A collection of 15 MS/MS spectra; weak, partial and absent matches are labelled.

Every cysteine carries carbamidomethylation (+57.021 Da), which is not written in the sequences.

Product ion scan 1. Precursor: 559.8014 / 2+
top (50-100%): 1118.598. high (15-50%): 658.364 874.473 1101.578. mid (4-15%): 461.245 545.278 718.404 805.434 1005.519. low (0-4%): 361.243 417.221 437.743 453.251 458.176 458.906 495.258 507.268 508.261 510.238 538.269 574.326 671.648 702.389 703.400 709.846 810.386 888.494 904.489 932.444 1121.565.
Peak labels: y3 +NQR at 417.221 | y4 +Q at 545.278 | y5 +L at 658.364 | y7 +M[Oxidation]K[Lactyl] at 1005.519 | b3 +LM[Oxidation]K[Lactyl] at 461.245 | b4 +L at 574.326 | b5 +Q at 702.389 | precursor at 1118.598
Likeliest peptide: LM[Oxidation]K[Lactyl]LQNQR (probable, 90%)
Calculated mass: 1117.5914 Da
Error: -2.8 ppm
Backbone bonds with an ion: 4 of 7

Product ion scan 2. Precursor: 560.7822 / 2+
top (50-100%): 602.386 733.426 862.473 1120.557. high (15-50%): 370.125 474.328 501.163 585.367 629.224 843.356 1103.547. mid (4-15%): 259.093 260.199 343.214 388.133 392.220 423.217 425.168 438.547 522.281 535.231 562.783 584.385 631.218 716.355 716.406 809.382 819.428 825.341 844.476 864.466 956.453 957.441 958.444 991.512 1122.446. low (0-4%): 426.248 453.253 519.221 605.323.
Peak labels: y2 +IK at 260.199 | y3 +K[hydroxyisobutyryl] at 474.328 | y4 +Q at 602.386 | y5 +M at 733.426 | y6 +E at 862.473 | y7 +E at 991.512 | b2 +EE at 259.093 | b3 +E at 388.133 | y4-NH3 at 585.367 | y5-NH3 at 716.406 | b3-H2O at 370.125 | b4-H2O at 501.163 | b5-H2O at 629.224 | b6-H2O at 843.356 | b7-H2O at 956.453 | precursor at 1120.557
Likeliest peptide: EEEMQK[hydroxyisobutyryl]IK (probable, 90%)
Calculated mass: 1119.5482 Da
Error: +1.5 ppm
Backbone bonds with an ion: 6 of 7
Protein match: Myosin-11 (Myh11, Q69ZX3)

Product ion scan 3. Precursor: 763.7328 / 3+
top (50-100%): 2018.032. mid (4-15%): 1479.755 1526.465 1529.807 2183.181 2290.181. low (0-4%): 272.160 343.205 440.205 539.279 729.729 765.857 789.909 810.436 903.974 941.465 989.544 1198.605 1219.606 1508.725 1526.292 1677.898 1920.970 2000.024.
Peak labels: y3 +PAR at 343.205 | y9 at 989.544 | y11 +DD at 1219.606 | y13 +FL at 1479.755 | y14++ +V at 789.909 | y15 +V at 1677.898 | y16++ +E at 903.974 | y17 +N at 1920.970 | y18 +P at 2018.032 | b2 +AK[Lactyl] at 272.160 | b7 at 810.436 | y18-H2O at 2000.024 | internal PNEVV at 539.279
Likeliest peptide: AK[Lactyl]PNEVVFLDDFGSNLKPAR (possible, 40%)

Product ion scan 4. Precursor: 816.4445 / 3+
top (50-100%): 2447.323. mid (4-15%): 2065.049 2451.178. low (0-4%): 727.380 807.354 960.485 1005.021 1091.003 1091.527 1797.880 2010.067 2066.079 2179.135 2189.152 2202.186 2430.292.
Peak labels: y14 at 1797.880 | y17 +GPI at 2065.049 | precursor at 2447.323
Likeliest peptide: GLVLGPIHKNQK[hydroxyisobutyryl]DEINETDLK (unlikely, 10%); alternatively GLVLGPIHK[hydroxyisobutyryl]NQKDEINETDLK (unlikely, 10%); alternatively GLVLGPIHKNQKDEINETDLK[hydroxyisobutyryl] (unlikely, 5%)

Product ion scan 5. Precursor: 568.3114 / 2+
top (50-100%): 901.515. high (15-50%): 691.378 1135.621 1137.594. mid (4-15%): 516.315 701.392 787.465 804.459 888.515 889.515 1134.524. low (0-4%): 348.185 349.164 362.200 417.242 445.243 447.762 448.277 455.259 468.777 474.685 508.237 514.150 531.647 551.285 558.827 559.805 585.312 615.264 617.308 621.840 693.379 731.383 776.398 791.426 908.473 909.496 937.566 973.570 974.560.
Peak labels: y3 +SK[hydroxyisobutyryl]K at 448.277 | y5 +GW at 691.378 | y6 +L at 804.459 | y7 +P at 901.515 | b4 at 445.243 | precursor at 1135.621
Likeliest peptide: YAPLGWSK[hydroxyisobutyryl]K (likely, 75%); alternatively YAPLGWSKK[hydroxyisobutyryl] (unlikely, 15%)
Protein match: Cytoplasmic dynein 1 heavy chain 1 (Dync1h1, Q9JHU4)

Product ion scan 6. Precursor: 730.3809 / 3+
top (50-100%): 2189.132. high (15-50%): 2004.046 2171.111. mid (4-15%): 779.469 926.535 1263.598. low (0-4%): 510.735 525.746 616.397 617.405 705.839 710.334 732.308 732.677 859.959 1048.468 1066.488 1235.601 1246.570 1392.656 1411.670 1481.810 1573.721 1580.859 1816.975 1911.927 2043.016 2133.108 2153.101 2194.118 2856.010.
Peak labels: y6 at 616.397 | y7 +Y at 779.469 | y8 +F at 926.535 | y14++ at 859.959 | y17 +TSP at 2004.046 | b11 at 1263.598 | b12++ +F at 705.839 | b13 +Y at 1573.721 | b18 at 2043.016 | b11-NH3 at 1246.570 | b12-H2O at 1392.656 | b17-H2O at 1911.927 | a11 at 1235.601 | precursor at 2189.132
Likeliest peptide: GQTSPHTPNEK[hydroxyisobutyryl]FYGVTVLK (unlikely, 35%)

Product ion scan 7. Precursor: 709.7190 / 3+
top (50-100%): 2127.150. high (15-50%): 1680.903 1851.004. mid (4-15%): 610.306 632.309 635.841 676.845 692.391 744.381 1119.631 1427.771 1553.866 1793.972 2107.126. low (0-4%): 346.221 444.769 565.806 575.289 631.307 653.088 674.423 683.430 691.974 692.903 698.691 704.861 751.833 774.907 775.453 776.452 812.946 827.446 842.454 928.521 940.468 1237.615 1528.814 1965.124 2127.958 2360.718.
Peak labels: y6 at 631.307 | y7 +L at 744.381 | y9 +AI at 928.521 | y16 at 1680.903 | y17 +I at 1793.972 | y18 +G at 1851.004 | b12++ at 635.841 | b13++ +I at 692.391 | b15 +LG at 1553.866 | precursor at 2127.150
Likeliest peptide: YLGIGK[Lactyl]STHGLAILGPENSK (unlikely, 30%)

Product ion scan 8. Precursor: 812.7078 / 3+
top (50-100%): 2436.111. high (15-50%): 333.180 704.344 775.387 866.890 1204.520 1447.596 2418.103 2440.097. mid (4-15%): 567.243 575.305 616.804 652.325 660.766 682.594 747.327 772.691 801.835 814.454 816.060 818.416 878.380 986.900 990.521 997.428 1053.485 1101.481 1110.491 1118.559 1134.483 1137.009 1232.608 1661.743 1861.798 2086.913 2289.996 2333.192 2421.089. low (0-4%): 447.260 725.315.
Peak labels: y3 +DAK at 333.180 | y5 +EI at 575.305 | y6 +E at 704.344 | y7 +A at 775.387 | y9 +EK[hydroxyisobutyryl] at 1118.559 | y10 +N at 1232.608 | y10++ at 616.804 | y11++ +A at 652.325 | b6 at 747.327 | b9++ +EQE at 567.243 | b10 +A at 1204.520 | b12 +NE at 1447.596 | b13 +K[hydroxyisobutyryl] at 1661.743 | b14++ +A at 866.890 | b15 +E at 1861.798 | b19 at 2289.996 | b17-NH3 at 2086.913 | b18-NH3++ at 1101.481 | b19-NH3++ at 1137.009 | precursor at 2436.111
Likeliest peptide: HMM[Oxidation]AFIEQEANEK[hydroxyisobutyryl]AEEIDAK (possible, 50%); alternatively HM[Oxidation]MAFIEQEANEK[hydroxyisobutyryl]AEEIDAK (possible, 40%)

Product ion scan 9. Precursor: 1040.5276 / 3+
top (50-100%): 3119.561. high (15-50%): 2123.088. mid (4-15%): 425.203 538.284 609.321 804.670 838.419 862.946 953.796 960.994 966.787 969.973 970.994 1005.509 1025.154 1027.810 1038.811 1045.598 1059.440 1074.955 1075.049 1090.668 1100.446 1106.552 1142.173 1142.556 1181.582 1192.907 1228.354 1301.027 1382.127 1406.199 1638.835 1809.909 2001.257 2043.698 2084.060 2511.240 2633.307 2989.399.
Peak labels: -
Likeliest peptide: no confident match

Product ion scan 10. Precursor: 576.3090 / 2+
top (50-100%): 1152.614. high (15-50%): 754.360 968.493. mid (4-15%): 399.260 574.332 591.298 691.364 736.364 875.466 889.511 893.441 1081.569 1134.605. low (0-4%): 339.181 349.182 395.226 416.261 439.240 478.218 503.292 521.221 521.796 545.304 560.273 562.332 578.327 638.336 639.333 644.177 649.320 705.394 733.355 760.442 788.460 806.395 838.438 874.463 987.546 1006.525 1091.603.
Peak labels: y4 at 503.292 | y5 +A at 574.332 | y6 +K[hydroxyisobutyryl] at 788.460 | y7 +T at 889.511 | b5 at 649.320 | b4-H2O at 560.273
Likeliest peptide: DFTK[hydroxyisobutyryl]ATNIR (possible, 40%)

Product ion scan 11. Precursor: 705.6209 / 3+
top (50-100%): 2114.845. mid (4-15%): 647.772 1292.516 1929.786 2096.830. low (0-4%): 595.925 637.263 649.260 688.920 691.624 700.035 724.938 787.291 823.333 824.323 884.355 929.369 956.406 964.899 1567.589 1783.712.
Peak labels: y8 at 929.369 | y11 +PHE at 1292.516 | y13 +CD at 1567.589 | y15++ +FK[hydroxyisobutyryl] at 964.899 | b6 at 823.333 | precursor at 2114.845
Likeliest peptide: GEFK[hydroxyisobutyryl]CDPHEATCYDDGK (unlikely, 35%)

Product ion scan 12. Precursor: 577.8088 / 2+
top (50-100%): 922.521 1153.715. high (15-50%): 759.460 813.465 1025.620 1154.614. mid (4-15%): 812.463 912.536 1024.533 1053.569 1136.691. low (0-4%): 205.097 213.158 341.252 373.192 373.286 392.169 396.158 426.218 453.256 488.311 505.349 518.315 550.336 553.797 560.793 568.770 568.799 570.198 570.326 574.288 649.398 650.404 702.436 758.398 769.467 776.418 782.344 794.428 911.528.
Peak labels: y3 +LIK at 373.286 | y4 +D at 488.311 | y5 +K[hydroxyisobutyryl] at 702.436 | y6 +G at 759.460 | y7 +Y at 922.521 | y8 +M at 1053.569 | b3 +TMY at 396.158 | b6 +GK[hydroxyisobutyryl]D at 782.344 | y7-NH3++ at 453.256 | a2 at 205.097 | precursor-H2O++ at 568.799 | precursor at 1154.614
Likeliest peptide: TMYGK[hydroxyisobutyryl]DLIK (probable, 90%)
Calculated mass: 1153.6053 Da
Error: -1.9 ppm
Backbone bonds with an ion: 6 of 8
Protein match: Annexin A7 (Anxa7, Q07076)

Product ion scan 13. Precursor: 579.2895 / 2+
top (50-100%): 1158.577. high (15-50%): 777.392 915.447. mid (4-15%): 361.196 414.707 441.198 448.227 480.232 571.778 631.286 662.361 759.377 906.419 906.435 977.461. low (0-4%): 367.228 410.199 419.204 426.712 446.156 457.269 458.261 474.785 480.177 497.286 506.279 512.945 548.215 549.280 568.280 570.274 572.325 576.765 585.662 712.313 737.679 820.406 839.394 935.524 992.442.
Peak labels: y6 at 915.447 | b3 +LEK[hydroxyisobutyryl] at 457.269 | precursor-H2O++ at 570.274
Likeliest peptide: LEK[hydroxyisobutyryl]EYFDK (unlikely, 20%); alternatively LEKEYFDK[hydroxyisobutyryl] (unlikely, 10%)

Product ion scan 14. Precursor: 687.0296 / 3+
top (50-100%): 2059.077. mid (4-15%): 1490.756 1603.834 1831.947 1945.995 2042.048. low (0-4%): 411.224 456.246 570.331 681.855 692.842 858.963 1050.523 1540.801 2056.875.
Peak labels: y12 at 1490.756 | y13 +I at 1603.834 | y14++ +I at 858.963 | y15 +D at 1831.947 | y16 +N at 1945.995 | b4 at 456.246 | precursor at 2059.077
Likeliest peptide: INDIIEVK[hydroxyisobutyryl]NYDTTIHGK (unlikely, 35%)

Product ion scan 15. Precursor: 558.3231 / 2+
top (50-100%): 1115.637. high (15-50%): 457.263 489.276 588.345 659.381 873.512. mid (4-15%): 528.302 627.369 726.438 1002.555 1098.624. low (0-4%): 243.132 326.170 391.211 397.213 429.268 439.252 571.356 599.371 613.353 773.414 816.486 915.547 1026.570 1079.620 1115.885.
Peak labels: y4 at 489.276 | y5 +V at 588.345 | y6 +A at 659.381 | y7 +K[hydroxyisobutyryl] at 873.512 | y8 +E at 1002.555 | b2 +IE at 243.132 | b3 +K[hydroxyisobutyryl] at 457.263 | b4 +A at 528.302 | b5 +V at 627.369 | b6 +V at 726.438 | b3-H2O at 439.252 | a3 at 429.268 | a5 at 599.371 | precursor at 1115.637
Likeliest peptide: IEK[hydroxyisobutyryl]AVVSQR (probable, 90%)
Calculated mass: 1114.6346 Da
Error: -2.7 ppm
Backbone bonds with an ion: 6 of 8
Protein match: Endoplasmin (Hsp90b1, P08113)

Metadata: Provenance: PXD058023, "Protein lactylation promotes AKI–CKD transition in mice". organism=Mus musculus. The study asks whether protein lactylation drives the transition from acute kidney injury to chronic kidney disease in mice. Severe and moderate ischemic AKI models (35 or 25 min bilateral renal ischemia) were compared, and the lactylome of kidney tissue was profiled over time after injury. Peptides were generated by digestion with trypsin. Mass spectrometer used: timsTOF Pro. Fragment peaks have been charge-reduced to 1+ wherever their charge could be determined.